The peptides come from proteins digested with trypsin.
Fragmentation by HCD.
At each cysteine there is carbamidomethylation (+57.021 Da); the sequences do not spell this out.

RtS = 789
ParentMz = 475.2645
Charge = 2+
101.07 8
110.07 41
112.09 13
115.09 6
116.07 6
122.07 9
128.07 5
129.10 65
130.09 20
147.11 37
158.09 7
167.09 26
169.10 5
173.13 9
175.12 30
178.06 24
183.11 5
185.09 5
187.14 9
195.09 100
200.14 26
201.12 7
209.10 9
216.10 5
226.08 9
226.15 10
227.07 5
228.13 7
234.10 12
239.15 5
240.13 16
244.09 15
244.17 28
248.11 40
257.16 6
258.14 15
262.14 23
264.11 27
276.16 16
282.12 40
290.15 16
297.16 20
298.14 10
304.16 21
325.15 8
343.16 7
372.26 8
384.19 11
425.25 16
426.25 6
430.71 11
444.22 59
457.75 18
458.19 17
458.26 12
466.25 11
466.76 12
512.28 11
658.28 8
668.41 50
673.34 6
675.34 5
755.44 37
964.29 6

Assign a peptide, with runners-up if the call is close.
GHSPAQKPK
Chance of being right: 0.99

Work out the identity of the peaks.
101.07 (imm Q), 110.07 (imm H), 129.10 (y1-H2O), 130.09 (y1-NH3), 147.11 (y1), 167.09 (a2), 195.09 (b2), 226.15 (y2-H2O), 244.17 (y2), 264.11 (b3-H2O), 282.12 (b3), 297.16 (internal-PAQ), 372.26 (y3), 384.19 (internal-SPAQ), 425.25 (internal-PAQK), 668.41 (y6), 755.44 (y7)

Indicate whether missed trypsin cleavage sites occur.
Missed cleavages: none.

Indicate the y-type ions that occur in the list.
y1, y2, y3, y6 and y7.

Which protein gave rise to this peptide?
Zinc finger protein 638 (ZNF638, Q14966), residues 603 to 611.

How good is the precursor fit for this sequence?
m/z calculated: 475.2643. Resulting error: +0.4 ppm.